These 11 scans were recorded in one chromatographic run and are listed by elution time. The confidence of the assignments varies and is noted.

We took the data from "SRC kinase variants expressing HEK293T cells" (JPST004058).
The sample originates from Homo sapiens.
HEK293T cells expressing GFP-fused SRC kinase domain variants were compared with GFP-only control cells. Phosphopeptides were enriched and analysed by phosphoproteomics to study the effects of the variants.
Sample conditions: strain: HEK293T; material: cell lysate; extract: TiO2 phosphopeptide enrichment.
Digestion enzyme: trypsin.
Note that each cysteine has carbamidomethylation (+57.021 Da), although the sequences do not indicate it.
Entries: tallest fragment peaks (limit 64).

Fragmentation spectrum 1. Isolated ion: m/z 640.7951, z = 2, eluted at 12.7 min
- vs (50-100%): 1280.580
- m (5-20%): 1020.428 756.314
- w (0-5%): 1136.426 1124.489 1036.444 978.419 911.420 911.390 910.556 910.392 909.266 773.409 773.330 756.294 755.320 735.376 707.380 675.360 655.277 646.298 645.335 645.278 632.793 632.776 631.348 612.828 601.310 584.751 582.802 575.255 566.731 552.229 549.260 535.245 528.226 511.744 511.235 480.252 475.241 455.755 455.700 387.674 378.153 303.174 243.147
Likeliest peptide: LEQHQVY[+79.9663]GAR (fairly confident)
Calculated monoisotopic mass: 1279.5711 Da
Precursor error: +3.6 ppm
Bonds covered: 5 of 9
Peaks accounted for:
303.174,y3
455.700,y7 2+
575.255,y9-H2O 2+
645.278,y5
707.380,a6
735.376,b6
756.314,y6-NH3
773.330,y6
910.392,y7
911.390,y7 iso1
978.419,b7
1280.580,precursor

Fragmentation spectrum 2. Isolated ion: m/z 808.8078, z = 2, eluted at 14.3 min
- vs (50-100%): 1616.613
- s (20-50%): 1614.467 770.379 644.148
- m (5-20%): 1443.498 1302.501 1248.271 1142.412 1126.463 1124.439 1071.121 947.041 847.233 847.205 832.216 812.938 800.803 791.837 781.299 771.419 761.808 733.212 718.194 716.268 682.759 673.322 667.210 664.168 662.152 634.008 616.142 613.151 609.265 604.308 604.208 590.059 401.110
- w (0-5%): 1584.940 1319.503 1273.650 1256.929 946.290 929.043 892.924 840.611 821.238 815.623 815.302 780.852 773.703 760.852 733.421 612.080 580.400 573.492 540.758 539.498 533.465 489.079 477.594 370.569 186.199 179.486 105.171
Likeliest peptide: GQECEY[+79.9663]PPTQDGR (fairly confident)
Calculated monoisotopic mass: 1615.5974 Da
Precursor error: +2.3 ppm
Bonds covered: 5 of 12
Peaks accounted for:
604.208,b5
662.152,int. ECEY[+79.9663]
673.322,y6
716.268,y11 2+
770.379,y7
847.233,b6
1124.439,y9-H2O
1302.501,y10
1616.613,precursor

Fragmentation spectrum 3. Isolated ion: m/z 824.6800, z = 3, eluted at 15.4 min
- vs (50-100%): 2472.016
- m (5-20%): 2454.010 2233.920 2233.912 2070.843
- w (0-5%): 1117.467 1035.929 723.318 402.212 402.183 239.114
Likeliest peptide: THYPAQQGEY[+79.9663]QTHQPVY[+79.9663]HK (tentative)
Peaks accounted for:
239.114,b2
402.183,b3
723.318,y5
1035.929,y16 2+
1117.467,y17 2+
2070.843,y16
2233.912,y17
2472.016,precursor

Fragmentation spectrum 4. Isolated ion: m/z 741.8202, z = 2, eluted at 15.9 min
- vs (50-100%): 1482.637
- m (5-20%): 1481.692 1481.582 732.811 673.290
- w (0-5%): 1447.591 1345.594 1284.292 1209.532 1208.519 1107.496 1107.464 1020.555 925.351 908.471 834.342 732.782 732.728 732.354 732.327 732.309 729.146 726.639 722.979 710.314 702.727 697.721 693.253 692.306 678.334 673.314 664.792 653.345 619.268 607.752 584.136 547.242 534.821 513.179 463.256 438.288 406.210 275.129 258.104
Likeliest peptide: HHTSSVY[+79.9663]SISER (fairly confident)
Calculated monoisotopic mass: 1481.6300 Da
Precursor error: -2.8 ppm
Bonds covered: 4 of 11
Peaks accounted for:
275.129,b2
664.792,y11-NH3 2+
673.290,y11 2+
732.811,precursor-H2O 2+
834.342,y6
1107.464,y9
1208.519,y10
1345.594,y11
1482.637,precursor

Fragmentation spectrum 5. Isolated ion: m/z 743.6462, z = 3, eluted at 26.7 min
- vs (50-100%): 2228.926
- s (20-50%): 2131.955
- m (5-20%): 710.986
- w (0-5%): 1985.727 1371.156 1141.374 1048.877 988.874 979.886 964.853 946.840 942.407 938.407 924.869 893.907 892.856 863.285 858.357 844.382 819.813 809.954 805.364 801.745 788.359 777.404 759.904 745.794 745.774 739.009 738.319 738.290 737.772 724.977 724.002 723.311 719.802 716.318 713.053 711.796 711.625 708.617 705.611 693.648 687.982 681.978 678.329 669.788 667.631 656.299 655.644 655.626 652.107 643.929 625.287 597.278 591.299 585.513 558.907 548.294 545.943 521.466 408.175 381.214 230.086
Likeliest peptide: S[+79.9663]PPRPSPGSLHYS[+79.9663]DEDVTK (doubtful); else SPPRPS[+79.9663]PGSLHYS[+79.9663]DEDVTK (doubtful)
Same sequence; the site is what is uncertain.
Peaks accounted for for the first candidate:
548.294,b11-H3PO4 2+
591.299,y5
597.278,b11 2+
655.626,y17 3+
687.982,y18 3+
710.986,precursor-H3PO4 3+
819.813,b14 2+
892.856,b16-H3PO4 2+
938.407,y8-H3PO4
942.407,b17-H3PO4 2+
2228.926,precursor

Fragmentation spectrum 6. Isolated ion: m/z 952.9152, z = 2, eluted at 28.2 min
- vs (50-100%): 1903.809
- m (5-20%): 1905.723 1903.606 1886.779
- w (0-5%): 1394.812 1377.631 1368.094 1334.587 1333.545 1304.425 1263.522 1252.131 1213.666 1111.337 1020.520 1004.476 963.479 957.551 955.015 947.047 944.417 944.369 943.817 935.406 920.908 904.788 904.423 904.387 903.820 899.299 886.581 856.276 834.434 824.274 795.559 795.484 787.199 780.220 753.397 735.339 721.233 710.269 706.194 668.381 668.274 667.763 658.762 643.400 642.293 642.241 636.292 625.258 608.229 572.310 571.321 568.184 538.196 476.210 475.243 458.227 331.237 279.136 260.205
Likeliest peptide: EGGGNNLY[+79.9663]GEEM[+15.9949]VQALK (fairly confident)
Calculated monoisotopic mass: 1903.8023 Da
Precursor error: +7.1 ppm
Bonds covered: 5 of 16
Peaks accounted for:
331.237,y3
625.258,b7-NH3
642.293,b7
834.434,y7
920.908,precursor-CH4SO 2+
963.479,y8
1020.520,y9
1263.522,y10

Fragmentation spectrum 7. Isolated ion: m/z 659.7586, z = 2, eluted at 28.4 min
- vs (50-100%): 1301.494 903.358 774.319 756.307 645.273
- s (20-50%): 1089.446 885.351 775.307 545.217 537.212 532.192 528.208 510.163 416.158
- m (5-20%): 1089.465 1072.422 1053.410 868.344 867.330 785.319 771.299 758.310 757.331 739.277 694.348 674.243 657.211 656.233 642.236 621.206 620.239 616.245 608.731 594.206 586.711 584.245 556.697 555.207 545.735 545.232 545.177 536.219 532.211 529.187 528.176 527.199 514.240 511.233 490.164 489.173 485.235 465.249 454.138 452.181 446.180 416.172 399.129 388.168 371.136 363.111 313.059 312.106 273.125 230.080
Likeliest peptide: DNWEELY[+79.9663]NR (confident)
Calculated monoisotopic mass: 1317.5027 Da
Precursor error: -0.0 ppm
Bonds covered: 5 of 8
Peaks accounted for:
230.080,b2
388.168,a3
399.129,b3-NH3
416.158,b3
452.181,y6 2+
527.199,b4-H2O
528.176,b4-NH3
532.192,y3
536.219,y7-H2O 2+
545.217,y7 2+
645.273,y4
656.233,b5-H2O
657.211,b5-NH3
674.243,b5
756.307,y5-H2O
774.319,y5
885.351,y6-H2O
903.358,y6
1072.422,y7-NH3
1089.446,y7

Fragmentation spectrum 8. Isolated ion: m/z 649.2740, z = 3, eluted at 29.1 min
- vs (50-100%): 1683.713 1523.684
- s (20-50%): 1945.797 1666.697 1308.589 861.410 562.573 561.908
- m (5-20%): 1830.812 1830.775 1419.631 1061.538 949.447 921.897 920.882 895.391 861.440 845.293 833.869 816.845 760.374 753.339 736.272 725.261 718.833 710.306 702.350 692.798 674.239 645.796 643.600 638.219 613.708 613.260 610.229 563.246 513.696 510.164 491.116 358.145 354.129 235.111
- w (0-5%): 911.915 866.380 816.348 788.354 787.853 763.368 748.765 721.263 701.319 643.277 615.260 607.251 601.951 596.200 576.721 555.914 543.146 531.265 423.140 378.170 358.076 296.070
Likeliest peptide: DFCSQSCLSTY[+79.9663]ELKK (confident)
Calculated monoisotopic mass: 1944.7999 Da
Precursor error: +0.2 ppm
Bonds covered: 9 of 14
Peaks accounted for:
235.111,a2
423.140,b3
510.164,b4
531.265,y8 2+
561.908,y13 3+
610.229,a5
638.219,b5
643.277,precursor-H2O 3+
643.600,precursor-NH3 3+
645.796,y10-H2O 2+
710.306,y11-NH3 2+
718.833,y11 2+
725.261,b6
753.339,y12-H2O 2+
760.374,y5
861.410,y6
1061.538,y8
1308.589,y10
1419.631,y11-NH3
1523.684,y12
1666.697,y13-NH3
1683.713,y13
1830.775,y14
1945.797,precursor

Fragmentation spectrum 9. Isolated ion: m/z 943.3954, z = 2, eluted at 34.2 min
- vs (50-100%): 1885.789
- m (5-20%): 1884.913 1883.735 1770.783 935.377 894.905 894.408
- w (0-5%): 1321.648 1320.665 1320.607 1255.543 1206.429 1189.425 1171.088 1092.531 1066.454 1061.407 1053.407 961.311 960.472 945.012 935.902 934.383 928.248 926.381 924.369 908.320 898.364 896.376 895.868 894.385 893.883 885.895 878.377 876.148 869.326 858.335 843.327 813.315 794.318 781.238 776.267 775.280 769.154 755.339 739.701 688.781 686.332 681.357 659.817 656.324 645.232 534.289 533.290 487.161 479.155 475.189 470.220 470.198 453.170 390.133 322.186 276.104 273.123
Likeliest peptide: SANNT[+79.9663]PENSPNFPNFR (fairly confident)
Calculated monoisotopic mass: 1884.7792 Da
Precursor error: -1.6 ppm
Bonds covered: 7 of 15
Peaks accounted for:
273.123,b3
322.186,y2
470.198,b5-H3PO4
533.290,y4
659.817,y11 2+
776.267,b7-H2O
894.408,precursor-H3PO4 2+
894.905,precursor-H3PO4 2+ iso1
908.320,b8
934.383,precursor-H2O 2+
960.472,y8-H2O
1092.531,y9
1189.425,b11-NH3
1206.429,b11
1255.543,b12-H3PO4
1885.789,precursor

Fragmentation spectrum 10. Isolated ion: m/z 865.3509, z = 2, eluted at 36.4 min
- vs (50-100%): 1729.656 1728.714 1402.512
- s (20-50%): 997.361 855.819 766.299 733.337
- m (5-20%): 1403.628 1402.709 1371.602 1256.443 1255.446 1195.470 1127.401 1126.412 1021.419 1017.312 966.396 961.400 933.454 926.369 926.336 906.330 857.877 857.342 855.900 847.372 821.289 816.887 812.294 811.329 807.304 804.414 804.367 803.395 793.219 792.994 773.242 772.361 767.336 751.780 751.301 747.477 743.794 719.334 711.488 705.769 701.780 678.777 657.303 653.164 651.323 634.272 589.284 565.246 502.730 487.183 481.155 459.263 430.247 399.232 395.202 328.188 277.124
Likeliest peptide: DLVFEEACGYY[+79.9663]QR (tentative); else DLVFEEACGY[+79.9663]YQR (tentative)
Same sequence; the site is what is uncertain.
Peaks accounted for for the first candidate:
328.188,b3
733.337,b6
751.301,y11 2+
766.299,y5
804.367,b7
926.336,y6
997.361,y7
1021.419,b9
1126.412,y8
1255.446,y9
1256.443,y9 iso1
1402.512,y10

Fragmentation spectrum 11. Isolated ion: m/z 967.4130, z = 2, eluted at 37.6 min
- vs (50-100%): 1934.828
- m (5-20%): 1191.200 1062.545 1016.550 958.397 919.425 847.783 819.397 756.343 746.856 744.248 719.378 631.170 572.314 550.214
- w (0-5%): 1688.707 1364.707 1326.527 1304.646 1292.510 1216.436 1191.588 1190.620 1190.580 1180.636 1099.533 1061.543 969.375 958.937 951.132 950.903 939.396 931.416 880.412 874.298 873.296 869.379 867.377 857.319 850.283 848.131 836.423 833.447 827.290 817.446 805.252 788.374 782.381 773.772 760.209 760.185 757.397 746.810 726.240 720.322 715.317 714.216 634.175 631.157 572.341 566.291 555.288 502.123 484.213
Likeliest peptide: Y[+79.9663]EEELEINDFPQTAR (fairly confident)
Calculated monoisotopic mass: 1932.8143 Da
Precursor error: -1.5 ppm
Bonds covered: 6 of 14
Peaks accounted for:
502.123,b3
555.288,y5-NH3
572.314,y5
631.170,b4
719.378,y6
726.240,b5-H2O
744.248,b5
873.296,b6
874.298,b6 iso1
931.416,y8-NH3
958.397,precursor-H2O 2+
1061.543,y9
1190.580,y10
1191.588,y10 iso1